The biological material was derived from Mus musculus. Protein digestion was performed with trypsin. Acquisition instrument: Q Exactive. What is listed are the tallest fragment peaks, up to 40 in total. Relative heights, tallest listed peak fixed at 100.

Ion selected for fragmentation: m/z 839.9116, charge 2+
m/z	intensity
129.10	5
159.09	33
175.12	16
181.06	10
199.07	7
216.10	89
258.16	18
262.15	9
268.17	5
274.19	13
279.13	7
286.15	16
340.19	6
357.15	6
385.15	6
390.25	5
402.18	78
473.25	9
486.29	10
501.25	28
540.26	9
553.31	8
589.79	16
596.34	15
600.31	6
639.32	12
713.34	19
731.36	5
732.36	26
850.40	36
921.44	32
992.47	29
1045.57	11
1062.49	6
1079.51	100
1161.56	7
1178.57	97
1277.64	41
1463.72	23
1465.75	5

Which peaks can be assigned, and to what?
y9 = 1079.51, y10 = 1178.57, b2 = 216.10, b3 = 402.18, y11 = 1277.64, y6 = 850.40, W immonium = 159.09, y7 = 921.44, y8 = 992.47, b4 = 501.25, y12^2+ = 732.36, y12 = 1463.72, y5 = 713.34, WV-28 internal = 258.16, y10^2+ = 589.79, WV internal = 286.15, y1 = 175.12, y11^2+ = 639.32, y2 = 262.15, a4 = 473.25, y9^2+ = 540.26, y4 = 553.31, b2-17 = 199.07, b5 = 600.31, b3-17 = 385.15, y3 = 390.25

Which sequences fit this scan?
SQWVVSAAHC[+57.0215]YKSR (prob. 0.99)

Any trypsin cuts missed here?
1 (after K12).

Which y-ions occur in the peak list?
y1, y2, y3, y4, y5, y6, y7, y8, y9, y10, y11 and y12.